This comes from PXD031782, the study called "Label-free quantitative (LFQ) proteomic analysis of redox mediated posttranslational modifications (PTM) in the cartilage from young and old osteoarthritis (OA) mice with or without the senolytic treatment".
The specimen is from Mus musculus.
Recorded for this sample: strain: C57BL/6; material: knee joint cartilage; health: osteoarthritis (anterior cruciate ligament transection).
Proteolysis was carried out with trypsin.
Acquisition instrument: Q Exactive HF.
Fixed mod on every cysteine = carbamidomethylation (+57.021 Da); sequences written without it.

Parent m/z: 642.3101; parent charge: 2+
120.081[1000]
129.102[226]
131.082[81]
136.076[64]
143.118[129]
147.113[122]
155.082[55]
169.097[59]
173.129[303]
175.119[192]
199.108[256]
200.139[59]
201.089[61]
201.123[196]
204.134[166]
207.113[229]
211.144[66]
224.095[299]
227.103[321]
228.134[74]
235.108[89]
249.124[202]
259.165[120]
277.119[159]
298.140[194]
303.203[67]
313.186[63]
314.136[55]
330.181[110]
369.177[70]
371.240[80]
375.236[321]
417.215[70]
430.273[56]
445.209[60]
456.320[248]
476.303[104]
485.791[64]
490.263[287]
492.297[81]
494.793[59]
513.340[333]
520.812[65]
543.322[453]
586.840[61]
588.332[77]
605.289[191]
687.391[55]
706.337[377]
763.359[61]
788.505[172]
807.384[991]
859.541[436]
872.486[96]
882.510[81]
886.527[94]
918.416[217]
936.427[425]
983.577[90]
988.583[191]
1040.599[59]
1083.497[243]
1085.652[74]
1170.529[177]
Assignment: LSFETTDDSLR
Confidence in the match: 99%
Next best: none
PTMs: none | Molecular formula: C54H86N14O22 | Calculated mass: 1282.6041 Da | Intensity explained: 49% | Bonds covered: 9 of 10 | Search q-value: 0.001 | Observed mass: 1282.606 Da | Cleavage: one end was not made by the enzyme | Residues the ladder does not order: S9-L10
Marked peaks:
* 120.081 = Imm-F
* 807.384 = y7
* 936.427 = y8
* 706.337 = y6
* 375.236 = y3
* 173.129 = a2
* 490.263 = y4
* 1083.497 = y9
* 207.113 = internal SF-CO
* 918.416 = y8-H2O
* 249.124 = internal FE-CO
* 201.123 = b2
* 175.119 = y1
* 605.289 = y5
* 1170.529 = y10
* 277.119 = internal FE
* 330.181 = b3-H2O
* 235.108 = internal SF